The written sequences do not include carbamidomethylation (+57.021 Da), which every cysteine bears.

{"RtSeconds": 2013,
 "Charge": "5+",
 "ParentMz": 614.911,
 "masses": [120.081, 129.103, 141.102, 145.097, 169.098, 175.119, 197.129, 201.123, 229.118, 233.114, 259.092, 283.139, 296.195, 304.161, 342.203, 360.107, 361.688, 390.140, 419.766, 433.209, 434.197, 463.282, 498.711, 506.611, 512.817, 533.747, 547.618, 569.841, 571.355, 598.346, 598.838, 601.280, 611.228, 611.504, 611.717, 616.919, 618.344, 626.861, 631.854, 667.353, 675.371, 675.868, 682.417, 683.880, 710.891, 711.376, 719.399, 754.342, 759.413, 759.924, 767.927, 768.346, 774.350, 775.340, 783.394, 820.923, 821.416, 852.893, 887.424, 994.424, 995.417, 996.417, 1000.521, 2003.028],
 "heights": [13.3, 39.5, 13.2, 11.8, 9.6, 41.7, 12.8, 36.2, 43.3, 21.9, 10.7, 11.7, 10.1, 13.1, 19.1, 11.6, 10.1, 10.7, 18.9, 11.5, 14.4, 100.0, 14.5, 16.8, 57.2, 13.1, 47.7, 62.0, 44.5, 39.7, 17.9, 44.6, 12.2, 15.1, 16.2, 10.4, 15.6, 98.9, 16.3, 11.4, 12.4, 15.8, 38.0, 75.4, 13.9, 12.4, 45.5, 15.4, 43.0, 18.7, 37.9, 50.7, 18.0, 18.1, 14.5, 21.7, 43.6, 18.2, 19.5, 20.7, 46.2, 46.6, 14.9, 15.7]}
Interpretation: (+42.01)-M(+15.99)IAFKLDEDLCAAPANGGNVSRPPVTLR
Chance of being right: 90%
Modifications: acetylation on the N-terminus and oxidation on M1; Protein: Poly(rC)-binding protein 4 (PCBP4, P57723)
Assigned peaks: y1+ at 175.119; y6+ at 682.417; y7++ at 419.766; y8++ at 463.282; y9++ at 512.817; y10++ at 569.841; y11++ at 598.346; y12++ at 626.861; y13++ at 683.880; y14++ at 719.399; y15++ at 767.927; b15++ at 852.893; y12-NH3++ at 618.344; y13-NH3++ at 675.371; y14-NH3++ at 710.891; y15-NH3++ at 759.413; p-NH3^5 at 611.504; internal-AP-CO at 141.102; internal-AP at 169.098; internal-PV at 197.129; internal-VT at 201.123; internal-LD at 229.118; internal-PAN at 283.139; imm(F) at 120.081; y13-NH3++ isotope at 675.868

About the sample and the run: Sample: Homo sapiens. Method used for fragmentation: HCD.